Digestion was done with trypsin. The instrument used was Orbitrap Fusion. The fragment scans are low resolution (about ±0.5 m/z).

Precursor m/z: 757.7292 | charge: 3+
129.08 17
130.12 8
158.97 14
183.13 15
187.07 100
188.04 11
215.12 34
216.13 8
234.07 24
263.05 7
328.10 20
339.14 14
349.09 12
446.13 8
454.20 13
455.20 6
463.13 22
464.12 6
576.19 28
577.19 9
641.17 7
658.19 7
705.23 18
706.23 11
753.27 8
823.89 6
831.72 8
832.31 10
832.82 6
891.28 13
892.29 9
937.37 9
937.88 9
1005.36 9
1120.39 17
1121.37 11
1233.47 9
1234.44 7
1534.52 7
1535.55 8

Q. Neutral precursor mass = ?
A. (m/z − 1.00728) × 3 = 2270.166 Da.

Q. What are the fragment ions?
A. 129.08 [y1-H2O] | 158.97 [imm W] | 187.07 [a2] | 215.12 [b2] | 234.07 [y2] | 328.10 [b3] | 349.09 [y3] | 463.13 [y4] | 464.12 [y4 isotope] | 576.19 [y5] | 577.19 [y5 isotope] | 705.23 [y6] | 706.23 [y6 isotope] | 832.31 [y13++] | 891.28 [y7] | 892.29 [y7 isotope] | 937.37 [y15++] | 1005.36 [y8] | 1120.39 [y9] | 1121.37 [y9 isotope] | 1233.47 [y10] | 1234.44 [y10 isotope] | 1534.52 [y12] | 1535.55 [y12 isotope]

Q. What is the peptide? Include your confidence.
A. TILAPIKDWLDNWEINDSK 0.99

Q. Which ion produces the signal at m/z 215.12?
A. m/z 215.12 corresponds to b2, i.e. the first 2 residues (TI), charge 1+.

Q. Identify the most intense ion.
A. For m/z 187.07, the assignment is a2: the first 2 residues (TI), charge 1+, minus CO.

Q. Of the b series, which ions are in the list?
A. b2 and b3.